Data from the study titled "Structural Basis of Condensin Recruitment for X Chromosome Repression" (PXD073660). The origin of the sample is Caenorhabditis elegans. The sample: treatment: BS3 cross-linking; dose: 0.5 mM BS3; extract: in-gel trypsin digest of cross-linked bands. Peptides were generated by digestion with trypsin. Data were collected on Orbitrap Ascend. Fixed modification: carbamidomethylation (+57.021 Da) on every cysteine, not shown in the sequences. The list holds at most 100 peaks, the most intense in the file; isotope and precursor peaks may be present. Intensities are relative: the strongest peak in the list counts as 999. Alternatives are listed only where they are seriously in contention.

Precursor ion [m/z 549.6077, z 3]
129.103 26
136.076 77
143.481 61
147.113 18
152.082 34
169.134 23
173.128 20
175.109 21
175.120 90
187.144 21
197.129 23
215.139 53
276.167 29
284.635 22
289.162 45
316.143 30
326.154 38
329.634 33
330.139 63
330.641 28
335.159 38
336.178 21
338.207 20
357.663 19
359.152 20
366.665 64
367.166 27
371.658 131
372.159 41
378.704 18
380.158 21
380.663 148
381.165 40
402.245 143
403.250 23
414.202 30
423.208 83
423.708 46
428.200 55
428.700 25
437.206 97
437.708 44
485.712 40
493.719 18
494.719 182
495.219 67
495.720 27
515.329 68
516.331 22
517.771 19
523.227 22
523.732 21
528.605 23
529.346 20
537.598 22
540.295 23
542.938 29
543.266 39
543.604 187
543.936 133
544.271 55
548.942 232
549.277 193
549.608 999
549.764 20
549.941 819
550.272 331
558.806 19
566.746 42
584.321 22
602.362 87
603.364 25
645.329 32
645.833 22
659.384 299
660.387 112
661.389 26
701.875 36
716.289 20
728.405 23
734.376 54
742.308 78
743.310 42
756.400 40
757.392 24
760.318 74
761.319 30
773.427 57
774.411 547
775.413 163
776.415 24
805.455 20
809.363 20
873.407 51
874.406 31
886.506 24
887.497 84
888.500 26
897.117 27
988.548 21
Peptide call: [Carbamyl]-HRYCTLNGSILNR
How sure: speculative, 35%
Other contenders: other [fair, 65%]
Explained peaks: immonium Y 136.076 | y1 175.120 | y2 289.162 | y7-NH3++ 378.704 | y3 402.245 | y3 isotope 403.250 | b7-H2O++ 485.712 | b7++ 494.719 | b7++ isotope 495.219 | b7++ 2nd isotope 495.720 | y4 515.329 | y4 isotope 516.331 | b8++ 523.227 | b8++ isotope 523.732 | precursor-H2O+++ 543.604 | precursor-H2O+++ isotope 543.936 | precursor-H2O+++ 2nd isotope 544.271 | precursor+++ 549.608 | precursor+++ isotope 549.941 | precursor+++ 2nd isotope 550.272 | b9++ 566.746 | y5 602.362 | y5 isotope 603.364 | y6 659.384 | y6 isotope 660.387 | y6 2nd isotope 661.389 | y7-NH3 756.400 | y7 773.427 | y8 886.506